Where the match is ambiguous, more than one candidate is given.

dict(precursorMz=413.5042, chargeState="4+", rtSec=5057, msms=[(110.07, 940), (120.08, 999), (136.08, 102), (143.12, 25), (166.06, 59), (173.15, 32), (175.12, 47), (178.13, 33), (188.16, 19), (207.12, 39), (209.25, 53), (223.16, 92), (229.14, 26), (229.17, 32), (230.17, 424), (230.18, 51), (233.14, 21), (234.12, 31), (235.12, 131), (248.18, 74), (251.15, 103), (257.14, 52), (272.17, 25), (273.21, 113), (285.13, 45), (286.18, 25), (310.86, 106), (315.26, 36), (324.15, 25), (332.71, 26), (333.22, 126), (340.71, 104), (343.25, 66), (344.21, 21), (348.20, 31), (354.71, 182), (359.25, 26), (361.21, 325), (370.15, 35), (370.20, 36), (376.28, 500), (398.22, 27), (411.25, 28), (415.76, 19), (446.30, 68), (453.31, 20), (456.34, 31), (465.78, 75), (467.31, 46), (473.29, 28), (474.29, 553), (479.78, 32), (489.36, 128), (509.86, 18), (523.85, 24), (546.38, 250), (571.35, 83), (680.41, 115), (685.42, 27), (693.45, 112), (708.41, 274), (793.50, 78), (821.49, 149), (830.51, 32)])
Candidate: [+229.1629]-MLPHLHFGLK[+229.1629], 0.99
Modified residues: a TMT 6/10/11-plex tag on the N-terminus and a TMT 6/10/11-plex tag on K10; Backbone bonds with an ion: 9 of 9; Species: Homo sapiens; Specificity: one end was not made by the enzyme; Stretches of unproven order: none
Identified fragments: 376.28 y1 | 489.36 y2 | 546.38 y3 | 693.45 y4 | 830.51 y5 | 415.76 y5^2 | 361.21 b1 | 474.29 b2 | 571.35 b3 | 708.41 b4 | 354.71 b4^2 | 821.49 b5 | 411.25 b5^2 | 479.78 b6^2 | 359.25 y1-NH3 | 333.22 a1 | 446.30 a2 | 680.41 a4 | 793.50 a5 | 207.12 int PH-CO | 223.16 int HL-CO | 235.12 int PH | 251.15 int HL | 257.14 int HF-CO | 285.13 int HF | 348.20 int LPH | 398.22 int LHF | 110.07 H immonium | 120.08 F immonium | 230.17 whole tag

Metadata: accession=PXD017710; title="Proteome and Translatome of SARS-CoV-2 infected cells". The material is from Homo sapiens. Sample details: run type: fraction series; material: cells; fraction: 8. Enzyme used for proteolysis: trypsin. The measurements used Q Exactive HF as the mass spectrometer and HCD for fragmentation.